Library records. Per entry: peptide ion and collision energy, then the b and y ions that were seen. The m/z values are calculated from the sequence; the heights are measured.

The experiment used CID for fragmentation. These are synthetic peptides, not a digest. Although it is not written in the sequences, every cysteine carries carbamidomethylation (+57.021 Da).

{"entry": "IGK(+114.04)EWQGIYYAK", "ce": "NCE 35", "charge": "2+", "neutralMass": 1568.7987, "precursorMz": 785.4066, "ions": [[381.213,300,"y3"],[413.251,420,"b3"],[421.724,30,"y7^2"],[428.719,70,"b6^2"],[457.230,20,"b7^2"],[514.764,20,"y8^2"],[542.293,370,"b4"],[544.277,979,"y4"],[595.304,10,"b9^2"],[657.361,140,"y5"],[676.835,30,"b10^2"],[700.354,999,"y10^2"],[712.354,60,"b11^2"],[714.382,969,"y6"],[728.373,849,"b5"],[728.865,829,"y11^2"],[842.441,440,"y7"],[856.431,470,"b6"],[913.453,100,"b7"],[1026.537,589,"b8"],[1028.520,999,"y8"],[1157.563,719,"y9"],[1189.600,280,"b9"],[1352.663,250,"b10"],[1423.700,190,"b11"],[1456.722,10,"y11"]]}

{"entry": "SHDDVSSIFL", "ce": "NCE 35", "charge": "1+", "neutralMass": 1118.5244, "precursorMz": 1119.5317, "ions": [[340.125,10,"b3"],[455.152,60,"b4"],[554.221,190,"b5"],[641.253,110,"b6"],[728.285,110,"b7"],[841.369,999,"b8"],[988.437,799,"b9"]]}

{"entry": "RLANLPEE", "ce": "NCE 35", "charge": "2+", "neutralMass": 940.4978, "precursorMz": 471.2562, "ions": [[148.060,80,"y1"],[228.140,10,"b4^2"],[270.192,10,"b2"],[277.103,20,"y2"],[284.682,20,"b5^2"],[333.208,60,"b6^2"],[341.230,40,"b3"],[374.156,899,"y3"],[397.730,70,"b7^2"],[455.272,130,"b4"],[487.240,90,"y4"],[568.357,999,"b5"],[601.283,30,"y5"],[665.409,30,"b6"],[794.452,340,"b7"]]}

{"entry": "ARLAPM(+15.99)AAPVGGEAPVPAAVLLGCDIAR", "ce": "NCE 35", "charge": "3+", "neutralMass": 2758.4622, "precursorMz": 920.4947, "ions": [[359.240,40,"y3"],[412.267,40,"b4"],[474.267,30,"y4"],[497.779,10,"b10^2"],[554.800,20,"b12^2"],[619.322,90,"b13^2"],[628.345,310,"y12^2"],[634.298,180,"y5"],[654.840,460,"b14^2"],[656.355,150,"b6"],[677.879,10,"y13^2"],[691.319,929,"y6"],[703.366,150,"b15^2"],[726.406,280,"y14^2"],[727.392,90,"b7"],[752.901,749,"b16^2"],[761.924,120,"y15^2"],[798.429,280,"b8"],[801.427,40,"b17^2"],[804.403,310,"y7"],[826.445,40,"y16^2"],[836.946,150,"b18^2"],[872.464,180,"b19^2"],[883.467,70,"y18^2"],[895.482,20,"b9"],[978.540,430,"b21^2"],[981.527,220,"y20^2"],[994.550,80,"b10"],[1016.556,90,"y9"],[1017.046,50,"y21^2"],[1035.082,999,"b22^2"],[1051.572,30,"b11"],[1052.565,30,"y22^2"],[1063.593,190,"b23^2"],[1087.593,90,"y10"],[1108.593,30,"b12"],[1143.609,60,"b24^2"],[1158.630,20,"y11"],[1174.609,50,"y24^2"],[1201.122,50,"b25^2"],[1237.636,100,"b13"],[1255.683,599,"y12"],[1257.664,290,"b26^2"],[1293.182,40,"b27^2"],[1308.673,280,"b14"],[1354.751,20,"y13"],[1451.804,320,"y14"],[1504.794,180,"b16"],[1522.841,10,"y15"]]}

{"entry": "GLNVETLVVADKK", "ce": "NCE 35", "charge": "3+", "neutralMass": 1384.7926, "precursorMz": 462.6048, "ions": [[171.113,60,"b2"],[275.208,20,"y2"],[285.156,20,"b3"],[384.224,30,"b4"],[437.274,10,"y8^2"],[501.795,50,"y9^2"],[551.329,130,"y10^2"],[608.351,999,"y11^2"]]}

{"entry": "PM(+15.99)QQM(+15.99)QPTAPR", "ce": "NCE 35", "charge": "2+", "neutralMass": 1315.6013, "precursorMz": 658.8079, "ions": [[245.095,170,"b2"],[272.172,559,"y2"],[343.209,190,"y3"],[373.154,110,"b3"],[444.257,60,"y4"],[472.735,30,"y8^2"],[501.213,140,"b4"],[536.764,70,"y9^2"],[541.309,999,"y5"],[610.282,190,"y10^2"],[648.248,130,"b5"],[669.368,270,"y6"],[776.307,300,"b6"],[816.403,240,"y7"],[873.359,30,"b7"],[944.462,250,"y8"],[974.407,80,"b8"],[1045.444,330,"b9"],[1072.520,509,"y9"],[1142.497,10,"b10"]]}

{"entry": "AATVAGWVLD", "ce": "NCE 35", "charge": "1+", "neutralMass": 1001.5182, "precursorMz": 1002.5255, "ions": [[343.198,74,"b4"],[414.235,111,"b5"],[532.277,74,"y4"],[589.298,111,"y5"],[657.336,444,"b7"],[660.335,222,"y6"],[756.404,999,"b8"],[759.404,74,"y7"],[860.451,185,"y8"],[869.488,851,"b9"],[931.488,37,"y9"]]}

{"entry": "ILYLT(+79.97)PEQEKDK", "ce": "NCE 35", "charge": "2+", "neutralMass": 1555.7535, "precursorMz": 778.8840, "ions": [[227.175,20,"b2"],[262.140,30,"y2"],[388.693,10,"y6^2"],[390.239,200,"b3"],[503.323,40,"b4"],[519.277,50,"y4"],[527.726,20,"y8^2"],[584.268,40,"y9^2"],[647.336,90,"y5"],[648.318,30,"b10^2"],[665.800,470,"y10^2"],[684.337,100,"b5"],[705.831,20,"b11^2"],[722.342,160,"y11^2"],[873.431,999,"y7"],[910.432,20,"b7"],[1038.491,20,"b8"],[1054.445,140,"y8"],[1167.529,120,"y9"],[1295.628,20,"b10"],[1330.593,80,"y10"],[1410.655,30,"b11"]]}

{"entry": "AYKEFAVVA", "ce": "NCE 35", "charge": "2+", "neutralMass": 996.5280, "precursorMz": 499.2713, "ions": [[189.123,140,"y2"],[235.108,20,"b2"],[288.192,20,"y3"],[359.229,30,"y4"],[363.203,30,"b3"],[382.221,20,"y7^2"],[405.213,90,"b7^2"],[454.747,999,"b8^2"],[463.753,30,"y8^2"],[492.245,20,"b4"],[635.340,20,"y6"],[639.314,50,"b5"],[710.351,50,"b6"],[763.435,70,"y7"],[809.419,559,"b7"],[908.488,20,"b8"]]}

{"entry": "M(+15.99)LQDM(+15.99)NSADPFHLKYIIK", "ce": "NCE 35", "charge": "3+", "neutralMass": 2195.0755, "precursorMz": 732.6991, "ions": [[260.197,30,"y2"],[261.127,50,"b2"],[373.281,20,"y3"],[389.185,60,"b3"],[457.795,60,"y7^2"],[504.212,40,"b4"],[536.344,60,"y4"],[579.855,999,"y9^2"],[637.369,70,"y10^2"],[651.248,50,"b5"],[664.439,30,"y5"],[672.887,60,"y11^2"],[710.287,90,"b12^2"],[716.403,110,"y12^2"],[765.291,40,"b6"],[773.425,140,"y13^2"],[777.523,30,"y6"],[830.877,30,"b14^2"],[846.943,240,"y14^2"],[852.323,30,"b7"],[904.456,539,"y15^2"],[912.408,30,"b15^2"],[914.582,40,"y7"],[923.360,30,"b8"],[968.950,609,"b16^2"],[1025.492,130,"b17^2"],[1038.387,220,"b9"],[1158.703,60,"y9"]]}

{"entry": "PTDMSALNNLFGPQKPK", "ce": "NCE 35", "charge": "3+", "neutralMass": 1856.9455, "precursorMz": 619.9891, "ions": [[199.108,30,"b2"],[244.166,50,"y2"],[299.190,10,"y5^2"],[314.135,80,"b3"],[327.700,40,"y6^2"],[372.261,20,"y3"],[401.235,60,"y7^2"],[445.175,40,"b4"],[457.777,20,"y8^2"],[500.319,20,"y4"],[514.798,40,"y9^2"],[532.207,40,"b5"],[571.819,70,"y10^2"],[597.372,110,"y5"],[603.244,80,"b6"],[628.362,30,"y11^2"],[654.393,270,"y6"],[663.880,130,"y12^2"],[707.396,350,"y13^2"],[716.328,60,"b7"],[772.916,230,"y14^2"],[801.462,360,"y7"],[807.901,60,"b15^2"],[830.371,999,"b8"],[856.427,20,"b16^2"],[880.954,569,"y16^2"],[914.546,30,"y8"],[944.414,90,"b9"],[1028.589,20,"y9"],[1057.498,40,"b10"],[1142.632,20,"y10"]]}